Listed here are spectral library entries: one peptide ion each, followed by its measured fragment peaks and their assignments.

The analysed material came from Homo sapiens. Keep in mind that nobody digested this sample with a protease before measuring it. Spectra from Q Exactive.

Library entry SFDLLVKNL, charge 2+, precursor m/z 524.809
121.084 11
129.102 26
132.102 10 y1
136.076 6
166.086 25
201.124 8
207.113 100 a2
219.149 10
229.118 15 y2-NH3
234.168 12
235.108 24 b2
239.142 28
246.145 9 y2
261.159 6
263.103 9 internal FD
267.133 5
303.145 8
342.202 28 internal DLL
350.134 53 b3
374.240 31 y3
376.188 6 internal FDL
435.224 6 a4
441.273 6 internal DLLV
455.298 5 y4-H2O
455.333 14
463.222 8 b4
465.322 18
473.307 21 y4
489.183 7
569.368 6 y5-NH3
586.393 16 y5
614.280 6
653.280 9
683.411 7
684.393 8
699.478 6 y6
797.484 6 y7-NH3
814.504 19 y7
864.375 22
918.496 11
Reliability: 99%

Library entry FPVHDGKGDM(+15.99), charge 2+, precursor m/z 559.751
120.080 25 imm F
124.446 7
166.053 19 y1
169.134 11 internal PV-CO
186.125 6 internal GK
197.129 7 internal PV
199.107 7
217.134 19 a2
235.119 16
245.128 29 b2
344.197 11 b3
356.155 8 y7-CH4SO++
388.156 34 y7++
437.693 9 y8++
438.204 8
454.216 13
477.218 9
497.744 6
497.820 8
523.219 16 y5
527.753 13 parent-CH4SO++
550.744 15 parent-H2O++
574.245 7 y6-CH4SO
610.263 8
620.231 7 y6-H2O
638.243 27 y6
709.326 7
711.307 17 y7-CH4SO
754.339 25
757.299 10 y7-H2O
775.306 59 y7
810.374 6 y8-CH4SO
865.354 6
874.371 33 y8
883.386 41
907.425 6 y9-CH4SO
953.440 9 b9
971.427 71 y9
980.432 81
1099.486 100
Reliability: 99%

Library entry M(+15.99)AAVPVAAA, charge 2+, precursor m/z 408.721
120.078 58
121.101 18
123.178 10
129.103 20
132.102 22
136.076 27
143.082 21 y2-H2O
149.096 43
150.113 81
161.092 40 y2
167.107 22
199.180 64
215.128 10
219.080 52 b2
226.118 11 b3-CH4SO
227.176 18
241.143 92
243.623 23
251.047 31
262.123 23 a3
271.156 11
289.164 100
290.116 49 b3
344.160 15
361.191 19 a4
367.000 13
367.272 32
386.235 11
389.185 91 b4
415.201 20
453.248 21
464.522 12
467.768 12
486.240 30 b5
492.708 44
493.275 13
557.273 22
561.305 17
585.308 52 b6
656.346 25 b7
Reliability: 99%

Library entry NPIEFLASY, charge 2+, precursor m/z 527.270
120.075 29
136.076 60 imm Y
165.055 44
166.086 17
182.081 100 y1
183.149 15 internal PI-CO
211.144 11 internal PI
212.103 7 b2
223.108 20
251.103 12 y2-H2O
269.113 63 y2
277.118 5 internal EF
307.177 6 b3-H2O
308.161 10 b3-NH3
322.140 13 y3-H2O
325.187 23 b3
340.187 21 internal PIE
372.191 6 internal IEF-H2O
390.203 7 internal IEF
437.203 14 b4-NH3
454.229 32 b4
461.237 7 internal EFLA
487.255 17 internal PIEF
522.292 6
572.344 5
573.296 9
582.295 7 y5-H2O
584.271 25 b5-NH3
600.338 6 internal PIEFL
601.297 51 b5
671.375 7 internal PIEFLA
686.386 7 a6
693.321 5
697.358 15 b6-NH3
714.381 28 b6
759.394 6
768.391 6 b7-NH3
785.420 9 b7
1024.560 6
1051.736 7
Reliability: 99%